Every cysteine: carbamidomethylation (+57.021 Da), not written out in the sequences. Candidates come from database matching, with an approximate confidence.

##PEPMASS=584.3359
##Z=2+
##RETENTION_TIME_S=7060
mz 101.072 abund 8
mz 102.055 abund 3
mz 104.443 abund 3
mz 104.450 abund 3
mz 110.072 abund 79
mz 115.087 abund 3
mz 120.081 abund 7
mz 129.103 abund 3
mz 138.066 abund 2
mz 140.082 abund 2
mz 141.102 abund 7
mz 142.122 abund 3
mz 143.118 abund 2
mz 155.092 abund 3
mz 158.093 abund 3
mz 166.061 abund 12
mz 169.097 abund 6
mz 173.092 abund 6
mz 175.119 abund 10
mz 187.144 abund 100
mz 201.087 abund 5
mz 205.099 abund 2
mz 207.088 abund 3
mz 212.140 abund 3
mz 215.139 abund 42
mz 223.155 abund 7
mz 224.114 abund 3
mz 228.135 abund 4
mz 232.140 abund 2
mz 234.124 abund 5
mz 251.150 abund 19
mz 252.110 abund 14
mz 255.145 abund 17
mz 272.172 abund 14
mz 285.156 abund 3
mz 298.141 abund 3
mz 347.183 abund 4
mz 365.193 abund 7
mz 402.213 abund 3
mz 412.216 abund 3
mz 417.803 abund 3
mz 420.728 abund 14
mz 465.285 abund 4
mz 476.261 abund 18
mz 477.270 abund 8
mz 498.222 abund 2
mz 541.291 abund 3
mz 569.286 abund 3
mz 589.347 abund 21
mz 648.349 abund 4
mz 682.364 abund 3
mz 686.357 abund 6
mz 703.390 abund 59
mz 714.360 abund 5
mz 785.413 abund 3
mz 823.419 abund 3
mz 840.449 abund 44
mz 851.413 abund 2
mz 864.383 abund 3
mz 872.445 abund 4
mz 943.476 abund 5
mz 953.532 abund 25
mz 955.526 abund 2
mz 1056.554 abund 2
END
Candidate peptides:
  TIIHNLGFPR, probability 0.99
Modified residues: none | Calculated mass: 1166.6560 Da | Bond coverage: 7 of 9 | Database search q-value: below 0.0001 | Organism: Bordetella bronchiseptica | Order not shown by the fragments: T1-I2, G7-F8
Peak assignments:
a(2)	187.144
Imm-H	110.072
y(6)	703.390
y(7)	840.449
b(2)	215.139
y(8)	953.532
y(5)	589.347
internal-IH	251.150
y(4)	476.261
y(2)-NH3	255.145
y(7)++	420.728
internal-HN	252.110
y(2)	272.172
y(1)	175.119
y(8)++	477.270
Imm-F	120.081
internal-IHN	365.193
internal-IH-CO	223.155
y(6)-NH3	686.357
internal-NL	228.135
b(4)	465.285
y(7)-NH3	823.419
internal-HN-CO	224.114
internal-NLG	285.156
y(1)-NH3	158.093
y(3)-NH3	402.213
y(7)-NH3++	412.216
internal-GF	205.099
Further peaks fit a co-eluting peptide: EAPAEAEIASHQLMTR/3 at m/z 585.29, with b(2) 201.087, b(3) 298.141, b(5) 498.222, y(5) 648.349, y(6) 785.413, y(7) 872.445, y(8) 943.476

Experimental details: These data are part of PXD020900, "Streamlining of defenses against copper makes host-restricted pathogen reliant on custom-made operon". The material is from Bordetella bronchiseptica. The sample: material: cells; medium: Stainer-Scholte medium. Digestion of the proteins employed trypsin. The instrument in this experiment was Q Exactive.